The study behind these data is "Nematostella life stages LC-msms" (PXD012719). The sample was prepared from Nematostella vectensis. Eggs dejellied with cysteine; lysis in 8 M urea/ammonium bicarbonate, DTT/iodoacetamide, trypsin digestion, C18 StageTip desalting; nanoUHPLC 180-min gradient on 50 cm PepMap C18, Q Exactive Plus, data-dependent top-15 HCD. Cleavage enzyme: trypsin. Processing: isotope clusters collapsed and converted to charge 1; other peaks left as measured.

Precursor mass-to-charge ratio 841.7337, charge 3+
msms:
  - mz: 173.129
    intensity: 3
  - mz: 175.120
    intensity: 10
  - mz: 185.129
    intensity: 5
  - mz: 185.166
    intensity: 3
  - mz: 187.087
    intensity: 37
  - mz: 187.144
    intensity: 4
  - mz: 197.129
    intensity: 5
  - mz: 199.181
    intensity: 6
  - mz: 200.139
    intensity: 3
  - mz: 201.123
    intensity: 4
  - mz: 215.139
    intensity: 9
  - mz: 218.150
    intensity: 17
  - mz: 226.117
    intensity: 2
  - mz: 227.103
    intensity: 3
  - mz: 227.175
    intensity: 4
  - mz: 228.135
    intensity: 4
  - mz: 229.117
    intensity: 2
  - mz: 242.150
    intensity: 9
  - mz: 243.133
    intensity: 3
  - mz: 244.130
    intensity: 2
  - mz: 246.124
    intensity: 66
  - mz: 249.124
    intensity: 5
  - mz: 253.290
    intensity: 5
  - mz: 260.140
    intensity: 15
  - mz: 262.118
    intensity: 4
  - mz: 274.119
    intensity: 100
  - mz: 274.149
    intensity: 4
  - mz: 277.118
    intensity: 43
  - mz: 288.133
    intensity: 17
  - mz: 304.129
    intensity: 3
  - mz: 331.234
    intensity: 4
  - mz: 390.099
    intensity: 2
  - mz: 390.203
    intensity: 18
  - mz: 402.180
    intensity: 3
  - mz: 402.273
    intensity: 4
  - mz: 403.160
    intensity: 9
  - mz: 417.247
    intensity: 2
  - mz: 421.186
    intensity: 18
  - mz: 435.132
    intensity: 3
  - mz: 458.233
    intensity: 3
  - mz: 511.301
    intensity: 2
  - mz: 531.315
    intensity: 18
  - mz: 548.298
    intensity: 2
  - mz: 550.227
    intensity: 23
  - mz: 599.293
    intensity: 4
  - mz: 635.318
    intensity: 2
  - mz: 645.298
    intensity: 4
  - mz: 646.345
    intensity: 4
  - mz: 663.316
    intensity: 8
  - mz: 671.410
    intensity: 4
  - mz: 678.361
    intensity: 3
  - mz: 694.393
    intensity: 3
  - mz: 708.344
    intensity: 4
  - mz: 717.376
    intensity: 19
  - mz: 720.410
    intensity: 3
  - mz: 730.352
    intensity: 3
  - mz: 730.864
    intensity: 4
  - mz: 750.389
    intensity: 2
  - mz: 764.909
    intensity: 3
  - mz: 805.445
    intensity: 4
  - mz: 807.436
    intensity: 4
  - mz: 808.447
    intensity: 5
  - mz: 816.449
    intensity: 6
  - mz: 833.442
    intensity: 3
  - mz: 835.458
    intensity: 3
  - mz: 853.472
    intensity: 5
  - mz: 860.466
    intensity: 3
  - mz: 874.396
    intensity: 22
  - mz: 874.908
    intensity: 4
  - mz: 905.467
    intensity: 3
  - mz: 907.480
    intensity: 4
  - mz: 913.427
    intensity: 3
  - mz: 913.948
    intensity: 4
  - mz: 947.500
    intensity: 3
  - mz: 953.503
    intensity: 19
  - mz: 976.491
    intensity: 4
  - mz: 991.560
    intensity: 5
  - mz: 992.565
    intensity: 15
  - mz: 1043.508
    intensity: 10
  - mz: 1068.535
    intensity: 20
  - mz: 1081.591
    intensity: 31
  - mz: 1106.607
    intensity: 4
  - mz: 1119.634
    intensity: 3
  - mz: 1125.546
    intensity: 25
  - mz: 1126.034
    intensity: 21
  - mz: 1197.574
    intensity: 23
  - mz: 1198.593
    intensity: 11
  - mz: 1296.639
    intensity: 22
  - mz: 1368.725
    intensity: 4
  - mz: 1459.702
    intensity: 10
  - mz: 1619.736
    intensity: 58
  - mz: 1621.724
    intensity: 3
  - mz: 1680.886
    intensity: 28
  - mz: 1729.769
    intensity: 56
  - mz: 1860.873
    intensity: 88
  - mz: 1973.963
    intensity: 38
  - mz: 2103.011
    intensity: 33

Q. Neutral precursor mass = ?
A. By the relation M = (m/z − 1.00728) × 3, M is 2522.179 Da.

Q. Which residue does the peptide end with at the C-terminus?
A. Lysine, symbol K.

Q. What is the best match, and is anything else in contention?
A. {"SWFEILQC[+57.0215]YVEDHVADEALAK": "near certain, 99%"}

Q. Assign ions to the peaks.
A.
185.13: int(AL)
199.18: int(IL-CO)
200.14: y2-H2O
201.12: y2-NH3
215.14: int(EI-CO)
218.15: y2
227.18: int(IL)
229.12: int(VE)
242.15: int(LQ)
243.13: int(EI)
246.12: a2
249.12: int(FE-CO)
274.12: b2
277.12: int(FE)
331.23: y3
390.20: int(FEI)
402.18: int(LQC[+57.0215])
402.27: y4
421.19: b3
531.32: y5
550.23: b4
599.29: y11²⁺
635.32: a5
645.30: b5-H2O
646.35: y6
663.32: b5
717.38: y7
730.35: y13²⁺
816.45: y8
874.40: y15²⁺
953.50: y9
1043.51: y18-NH3²⁺
1068.54: y10
1125.55: y19²⁺
1197.57: y11
1296.64: y12
1459.70: y13
1619.74: y14
1729.77: y15-H2O
1860.87: y16
1973.96: y17
2103.01: y18

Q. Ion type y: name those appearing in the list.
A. y2, y3, y4, y5, y6, y7, y8, y9, y10, y11, y12, y13, y14, y15, y16, y17, y18 and y19.

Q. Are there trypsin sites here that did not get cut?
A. Missed sites: 0.

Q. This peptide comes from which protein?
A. Asparagine synthetase [glutamine-hydrolyzing] (NEMVEDRAFT_v1g163815, A7RXD3), residues 479 to 499.